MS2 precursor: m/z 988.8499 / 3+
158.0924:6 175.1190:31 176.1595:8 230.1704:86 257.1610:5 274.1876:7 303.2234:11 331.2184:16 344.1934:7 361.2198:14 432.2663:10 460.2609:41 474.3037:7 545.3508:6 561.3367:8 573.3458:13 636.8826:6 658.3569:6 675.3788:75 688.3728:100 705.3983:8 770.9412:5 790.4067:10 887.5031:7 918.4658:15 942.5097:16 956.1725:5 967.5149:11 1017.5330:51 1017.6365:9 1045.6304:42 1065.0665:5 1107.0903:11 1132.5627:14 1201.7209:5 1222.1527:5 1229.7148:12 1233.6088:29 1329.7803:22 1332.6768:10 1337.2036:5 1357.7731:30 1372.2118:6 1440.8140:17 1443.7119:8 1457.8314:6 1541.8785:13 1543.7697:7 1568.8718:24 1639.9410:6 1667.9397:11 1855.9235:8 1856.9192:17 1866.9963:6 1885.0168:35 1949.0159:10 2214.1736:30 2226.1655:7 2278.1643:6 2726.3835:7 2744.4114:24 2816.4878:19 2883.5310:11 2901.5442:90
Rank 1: (tmt)-TEIDK(tmt)PSQM(ox)QVTDVQDNSISVR, 99%
PTMs: a TMT 6/10/11-plex tag on the N-terminus, a TMT 6/10/11-plex tag on K5 and oxidation on M9
Error: +0.1 ppm
Share of listed intensity explained: 70%
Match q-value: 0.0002
Measured neutral mass: 2963.528 Da
Residues the ladder does not order: P6-S7, M9-Q10
Fragment matches:
158.0924 6 y1-17
175.1190 31 y1
176.1595 8 none
230.1704 86 cleaved tag
257.1610 5 y2-17
274.1876 7 y2
303.2234 11 a1
331.2184 16 b1
344.1934 7 y3-17
361.2198 14 y3
432.2663 10 a2
460.2609 41 b2
474.3037 7 y4
545.3508 6 a3
561.3367 8 y5
573.3458 13 b3
636.8826 6 none
658.3569 6 y6-17
675.3788 75 y6
688.3728 100 b4
705.3983 8 none
770.9412 5 none
790.4067 10 y7
887.5031 7 none
918.4658 15 y8
942.5097 16 none
956.1725 5 none
967.5149 11 precursor-64^3
1017.5330 51 y9
1017.6365 9 a5
1045.6304 42 b5
1065.0665 5 none
1107.0903 11 none
1132.5627 14 y10
1201.7209 5 a7
1222.1527 5 none
1229.7148 12 b7
1233.6088 29 y11
1329.7803 22 a8
1332.6768 10 y12
1337.2036 5 none
1357.7731 30 b8
1372.2118 6 none
1440.8140 17 b9-64
1443.7119 8 y13-17
1457.8314 6 none
1541.8785 13 none
1543.7697 7 y14-64
1568.8718 24 b10-64
1639.9410 6 none
1667.9397 11 b11-64
1855.9235 8 y17-64
1856.9192 17 y17-64 isotope
1866.9963 6 none
1885.0168 35 none
1949.0159 10 none
2214.1736 30 none
2226.1655 7 b16-64
2278.1643 6 none
2726.3835 7 none
2744.4114 24 none
2816.4878 19 none
2883.5310 11 none
2901.5442 90 none

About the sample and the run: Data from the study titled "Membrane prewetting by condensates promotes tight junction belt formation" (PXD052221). Sample: Canis lupus familiaris. Sample details: strain: MDCK-II. Digestion enzyme: trypsin. The instrument in this experiment was Orbitrap Fusion Lumos.